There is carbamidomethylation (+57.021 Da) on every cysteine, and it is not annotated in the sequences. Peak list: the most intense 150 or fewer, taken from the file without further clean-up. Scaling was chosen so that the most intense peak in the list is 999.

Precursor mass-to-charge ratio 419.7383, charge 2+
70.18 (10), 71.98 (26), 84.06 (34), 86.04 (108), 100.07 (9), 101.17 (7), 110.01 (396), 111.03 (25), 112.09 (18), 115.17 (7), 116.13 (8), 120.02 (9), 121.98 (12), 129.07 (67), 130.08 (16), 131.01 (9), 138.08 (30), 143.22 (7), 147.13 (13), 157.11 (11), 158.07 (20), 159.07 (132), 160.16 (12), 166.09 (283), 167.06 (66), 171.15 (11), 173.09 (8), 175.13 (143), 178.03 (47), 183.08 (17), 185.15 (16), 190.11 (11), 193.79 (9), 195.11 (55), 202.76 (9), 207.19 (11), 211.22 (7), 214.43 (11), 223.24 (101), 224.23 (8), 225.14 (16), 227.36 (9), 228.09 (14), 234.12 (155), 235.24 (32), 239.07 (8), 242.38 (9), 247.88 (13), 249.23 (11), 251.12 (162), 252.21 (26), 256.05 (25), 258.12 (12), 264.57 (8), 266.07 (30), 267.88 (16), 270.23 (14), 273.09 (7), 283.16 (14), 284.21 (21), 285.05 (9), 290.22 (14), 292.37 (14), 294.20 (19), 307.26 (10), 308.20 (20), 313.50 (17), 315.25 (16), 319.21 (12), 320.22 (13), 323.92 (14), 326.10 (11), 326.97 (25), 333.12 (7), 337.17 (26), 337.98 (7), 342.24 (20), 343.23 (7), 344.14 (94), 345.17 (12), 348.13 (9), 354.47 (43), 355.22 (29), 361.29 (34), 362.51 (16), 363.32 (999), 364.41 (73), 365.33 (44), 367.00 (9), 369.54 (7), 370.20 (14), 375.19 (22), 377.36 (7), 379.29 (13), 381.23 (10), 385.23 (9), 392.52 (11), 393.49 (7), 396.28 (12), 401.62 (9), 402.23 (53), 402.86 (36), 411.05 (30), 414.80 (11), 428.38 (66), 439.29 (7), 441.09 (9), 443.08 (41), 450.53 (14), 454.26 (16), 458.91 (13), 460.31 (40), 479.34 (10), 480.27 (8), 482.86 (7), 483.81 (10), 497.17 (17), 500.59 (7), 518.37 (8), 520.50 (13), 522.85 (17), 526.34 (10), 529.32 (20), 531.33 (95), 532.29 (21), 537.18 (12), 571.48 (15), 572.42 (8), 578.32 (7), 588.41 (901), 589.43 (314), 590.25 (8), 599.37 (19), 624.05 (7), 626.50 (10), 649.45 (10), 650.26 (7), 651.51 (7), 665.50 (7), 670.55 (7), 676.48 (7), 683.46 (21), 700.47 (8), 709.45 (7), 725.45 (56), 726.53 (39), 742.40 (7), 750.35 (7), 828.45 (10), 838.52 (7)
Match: IHGAVWR 99%
Mods: none
Molecular formula: C39H59N13O8
Monoisotopic mass: 837.4610 Da
Explained intensity: 58%
Backbone bonds with an ion: 4 of 6
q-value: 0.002
Source protein: Microprotein domain-containing protein (TGME49_208440, A0A125YPQ5)
Protein positions: 157-163
Taxon: Toxoplasma gondii
Stretches of unproven order: A4-W6
Fragment matches: 363.32 [y6^2] | 588.41 [y5] | 110.01 [H immonium] | 589.43 [y5+i] | 251.12 [b2] | 234.12 [b2-NH3] | 175.13 [y1] | 159.07 [W immonium] | 223.24 [a2] | 531.33 [y4] | 344.14 [y2-NH3] | 725.45 [y6] | 532.29 [y4+i] | 158.07 [y1-NH3]

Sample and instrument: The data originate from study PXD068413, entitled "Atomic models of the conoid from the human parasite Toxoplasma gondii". Derived from Toxoplasma gondii. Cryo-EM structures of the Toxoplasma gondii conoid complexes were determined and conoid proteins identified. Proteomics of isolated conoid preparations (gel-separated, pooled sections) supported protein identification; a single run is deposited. Proteolysis was carried out with trypsin. Which instrument? Orbitrap Eclipse. Fragment m/z values are accurate only to about 0.5.